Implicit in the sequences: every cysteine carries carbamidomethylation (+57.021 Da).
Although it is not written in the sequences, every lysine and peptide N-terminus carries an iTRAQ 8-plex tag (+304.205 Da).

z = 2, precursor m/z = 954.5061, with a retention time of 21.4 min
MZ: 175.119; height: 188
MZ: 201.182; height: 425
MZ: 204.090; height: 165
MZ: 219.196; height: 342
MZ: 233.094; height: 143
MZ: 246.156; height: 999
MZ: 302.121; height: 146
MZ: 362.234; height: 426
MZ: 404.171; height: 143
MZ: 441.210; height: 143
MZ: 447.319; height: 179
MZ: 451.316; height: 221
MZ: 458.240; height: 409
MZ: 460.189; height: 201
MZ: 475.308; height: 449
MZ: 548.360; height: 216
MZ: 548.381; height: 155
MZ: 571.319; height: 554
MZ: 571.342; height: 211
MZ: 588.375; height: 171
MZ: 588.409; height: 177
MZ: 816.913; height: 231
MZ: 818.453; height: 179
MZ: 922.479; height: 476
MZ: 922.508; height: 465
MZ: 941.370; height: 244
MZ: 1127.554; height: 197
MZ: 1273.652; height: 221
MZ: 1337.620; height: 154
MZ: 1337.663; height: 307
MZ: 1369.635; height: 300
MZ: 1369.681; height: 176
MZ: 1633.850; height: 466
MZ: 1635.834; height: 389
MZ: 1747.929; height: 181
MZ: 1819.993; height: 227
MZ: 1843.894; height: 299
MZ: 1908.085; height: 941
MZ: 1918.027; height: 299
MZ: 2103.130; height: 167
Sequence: GIIEM(+15.99)ETQDIPDAR
Confidence: strong, 90%
Precursor error: +19.0 ppm
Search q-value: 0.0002
Residues whose order the peaks leave open: E4-D9, P11-D12
Annotation: 175.12 y1; 246.16 y2; 362.23 b1; 441.21 y4-17; 447.32 a2; 458.24 y4; 571.32 y5; 588.41 b3; 1337.66 b9

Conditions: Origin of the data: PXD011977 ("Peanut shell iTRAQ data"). The biological source of the sample is Arachis hypogaea. Conditions of this sample: run type: fraction series; material: shell; extract: high-pH reversed-phase peptide fraction; itraq channels: mixed treatment conditions. Digest: trypsin. Run on TripleTOF 5600.